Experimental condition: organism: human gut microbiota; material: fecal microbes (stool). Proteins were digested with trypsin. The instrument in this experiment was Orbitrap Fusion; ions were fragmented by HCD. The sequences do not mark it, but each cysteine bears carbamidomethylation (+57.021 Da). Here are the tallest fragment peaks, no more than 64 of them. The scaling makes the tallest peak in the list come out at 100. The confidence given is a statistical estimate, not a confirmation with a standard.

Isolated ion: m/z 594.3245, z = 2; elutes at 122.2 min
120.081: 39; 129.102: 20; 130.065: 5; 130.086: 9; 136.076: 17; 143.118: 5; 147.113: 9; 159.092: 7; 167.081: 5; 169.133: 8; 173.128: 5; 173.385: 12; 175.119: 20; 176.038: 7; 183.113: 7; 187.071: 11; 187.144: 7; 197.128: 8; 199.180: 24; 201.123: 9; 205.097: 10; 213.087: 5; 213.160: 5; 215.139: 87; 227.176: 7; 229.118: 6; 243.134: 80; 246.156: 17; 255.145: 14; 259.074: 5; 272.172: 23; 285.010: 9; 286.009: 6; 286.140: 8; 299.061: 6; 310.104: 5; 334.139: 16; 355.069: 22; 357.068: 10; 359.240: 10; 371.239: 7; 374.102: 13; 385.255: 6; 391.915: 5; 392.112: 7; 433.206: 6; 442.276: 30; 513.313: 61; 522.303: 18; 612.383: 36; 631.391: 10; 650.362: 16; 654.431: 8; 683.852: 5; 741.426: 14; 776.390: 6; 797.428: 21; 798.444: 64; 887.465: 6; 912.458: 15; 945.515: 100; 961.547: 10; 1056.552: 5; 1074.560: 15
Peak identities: 120.081 immonium F, 175.119 y1, 187.071 int GE, 201.123 int EV-28, 205.097 int FG, 215.139 a2, 229.118 int EV, 243.134 b2, 255.145 y2-17, 272.172 y2, 286.140 int GEV, 334.139 int Q[+0.9840]FG, 385.255 y3, 433.206 int FGEV, 442.276 y4, 513.313 y5, 612.383 y6, 741.426 y7, 798.444 y8, 945.515 y9, 1056.552 y10-18, 1074.560 y10
Possible peptides:
- LQ[+0.9840]FGEVAGLPR [99%]
Formula: C54H86N14O16; Calculated mass: 1186.6346 Da; Mass error: -0.1 ppm; Explained intensity: 62%; Order not shown by the fragments: none